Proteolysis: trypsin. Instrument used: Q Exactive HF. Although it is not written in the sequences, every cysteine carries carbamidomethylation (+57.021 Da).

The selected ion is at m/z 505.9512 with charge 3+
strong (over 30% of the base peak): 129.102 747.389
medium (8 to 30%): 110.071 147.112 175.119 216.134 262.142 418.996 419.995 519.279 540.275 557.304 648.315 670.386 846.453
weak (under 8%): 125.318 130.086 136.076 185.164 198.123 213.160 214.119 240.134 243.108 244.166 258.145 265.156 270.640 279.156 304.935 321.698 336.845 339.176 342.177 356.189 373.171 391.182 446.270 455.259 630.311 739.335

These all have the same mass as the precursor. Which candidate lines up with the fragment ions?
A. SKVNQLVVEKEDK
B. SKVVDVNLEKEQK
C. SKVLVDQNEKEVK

A. Looking at matched b and y ions, we get 11 for A, 3 for B and 3 for C.

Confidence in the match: 99%
Annotated peaks: y1 (147.112), y2 (262.142), y3 (391.182), y4 (519.279), y5 (648.315), y6 (747.389), y7 (846.453), b2 (216.134), b5 (557.304), b5++ (279.156), b6 (670.386), y1-H2O (129.102), y1-NH3 (130.086), y3-H2O (373.171), y5-H2O (630.311), b2-H2O (198.123), b5-NH3 (540.275), b5-NH3++ (270.640), int(LV-CO) (185.164), int(LV) (213.160), int(VN) (214.119), int(EK-H2O) (240.134), int(NQ) (243.108), int(EK) (258.145), int(VNQ) (342.177), int(VNQL) (455.259)